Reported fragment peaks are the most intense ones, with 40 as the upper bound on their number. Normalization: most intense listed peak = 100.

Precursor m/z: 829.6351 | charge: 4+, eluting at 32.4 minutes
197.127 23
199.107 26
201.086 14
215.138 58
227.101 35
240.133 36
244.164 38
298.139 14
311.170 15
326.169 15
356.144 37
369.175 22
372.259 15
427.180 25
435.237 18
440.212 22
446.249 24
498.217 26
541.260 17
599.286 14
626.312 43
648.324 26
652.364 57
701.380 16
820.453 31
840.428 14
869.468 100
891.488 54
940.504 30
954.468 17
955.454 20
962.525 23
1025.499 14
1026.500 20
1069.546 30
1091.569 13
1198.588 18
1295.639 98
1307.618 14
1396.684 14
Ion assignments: 599.286 -> y5; 840.428 -> y7 +QL; 955.454 -> y8 +N(+0.98); 1026.500 -> y9 +A; 326.169 -> b3-H2O; 215.138 -> a2
Candidates, best first:
1) EITEGSIFHVETYGLNAM(+15.99)GSHAN(+0.98)QLSAHER (55%)

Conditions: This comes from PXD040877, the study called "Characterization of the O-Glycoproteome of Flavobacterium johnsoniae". The sample was taken from Flavobacterium johnsoniae UW101. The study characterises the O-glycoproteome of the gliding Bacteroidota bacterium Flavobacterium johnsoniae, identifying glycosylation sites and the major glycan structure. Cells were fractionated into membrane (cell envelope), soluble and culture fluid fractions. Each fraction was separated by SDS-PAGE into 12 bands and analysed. Recorded for this sample: strain: UW101; material: soluble fraction; extract: SDS-PAGE gel bands, trypsin digest. The peptides result from digestion with trypsin. Run on Orbitrap Fusion Lumos.